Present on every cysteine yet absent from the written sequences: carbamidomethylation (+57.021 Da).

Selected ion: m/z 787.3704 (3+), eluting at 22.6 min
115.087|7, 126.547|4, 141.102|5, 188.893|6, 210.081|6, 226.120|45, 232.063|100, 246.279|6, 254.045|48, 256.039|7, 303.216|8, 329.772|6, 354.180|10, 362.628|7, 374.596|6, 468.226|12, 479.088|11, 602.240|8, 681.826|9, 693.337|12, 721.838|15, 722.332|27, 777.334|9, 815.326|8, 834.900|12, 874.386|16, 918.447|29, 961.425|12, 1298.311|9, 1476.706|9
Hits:
  APGNQPQPQPQQQSPEDDDRK - very likely, 90%
Elemental formula: C96H150N32O38 | Protein's organism: Homo sapiens | Measured neutral mass: 2359.089 Da | Stretches of unproven order: A1-G3, N4-Q5, P6-Q7, P8-Q9, P10-Q13, E16-D19, R20-K21
Assignments: a_2 (141.102), b_3 (226.120), y_2 (303.216), internal QPQ (354.180), b_5 (468.226), b_7 (693.337), y_12++ (721.838), y_6 (777.334), y_7 (874.386), b_9 (918.447), y_8 (961.425)

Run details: Sample source (organism): Homo sapiens. MS2 fragmentation method: HCD.